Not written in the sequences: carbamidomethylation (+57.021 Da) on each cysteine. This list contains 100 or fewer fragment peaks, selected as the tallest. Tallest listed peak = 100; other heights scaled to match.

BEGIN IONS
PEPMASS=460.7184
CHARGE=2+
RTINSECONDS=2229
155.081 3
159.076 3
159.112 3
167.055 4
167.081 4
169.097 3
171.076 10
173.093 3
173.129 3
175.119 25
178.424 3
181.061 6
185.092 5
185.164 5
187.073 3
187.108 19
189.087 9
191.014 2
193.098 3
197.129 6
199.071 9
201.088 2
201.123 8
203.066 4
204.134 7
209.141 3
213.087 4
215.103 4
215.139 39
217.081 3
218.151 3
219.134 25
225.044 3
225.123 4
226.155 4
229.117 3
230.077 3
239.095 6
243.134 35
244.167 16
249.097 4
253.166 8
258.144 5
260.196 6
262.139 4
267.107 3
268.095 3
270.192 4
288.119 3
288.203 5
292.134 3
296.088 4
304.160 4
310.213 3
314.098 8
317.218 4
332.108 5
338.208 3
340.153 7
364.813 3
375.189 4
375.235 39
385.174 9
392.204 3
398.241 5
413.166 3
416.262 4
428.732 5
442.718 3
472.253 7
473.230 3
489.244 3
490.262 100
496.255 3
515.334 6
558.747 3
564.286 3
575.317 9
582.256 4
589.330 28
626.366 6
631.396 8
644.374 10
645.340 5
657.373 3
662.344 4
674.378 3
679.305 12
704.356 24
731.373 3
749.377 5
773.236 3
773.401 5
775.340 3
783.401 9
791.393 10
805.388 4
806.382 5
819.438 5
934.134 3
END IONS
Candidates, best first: {"ESDVDSLR": 0.99}
Mods: none; Precursor mass error: -2.7 ppm; Share of listed intensity explained: 36%; Bonds covered: 7 of 7; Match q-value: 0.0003; From protein: Peptidoglycan associated lipoprotein (pal, O67903); Residues: 72-79; Organism: Aquifex aeolicus; Precursor neutral mass: 919.422 Da; Cleavage: one end was not made by the enzyme; Order not shown by the fragments: none
Fragment assignments: 175.119 -> y1+ | 288.203 -> y2+ | 375.235 -> y3+ | 490.262 -> y4+ | 589.330 -> y5+ | 704.356 -> y6+ | 791.393 -> y7+ | 217.081 -> b2+ | 332.108 -> b3+ | 270.192 -> y2-H2O+ | 472.253 -> y4-H2O+ | 473.230 -> y4-NH3+ | 199.071 -> b2-H2O+ | 314.098 -> b3-H2O+ | 413.166 -> b4-H2O+ | 189.087 -> a2+

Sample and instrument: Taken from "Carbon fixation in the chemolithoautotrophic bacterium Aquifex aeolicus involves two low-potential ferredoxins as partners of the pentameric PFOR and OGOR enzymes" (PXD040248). The analysed material came from Aquifex aeolicus. Sample conditions: strain: VF5; material: cells; medium: SME mineral medium with thiosulfate under H2/CO2; time: late exponential phase; extract: total protein extract (5% SDS), S-Trap digestion. The protein sample was treated with trypsin for digestion. Instrument: Q Exactive (fragmentation by HCD).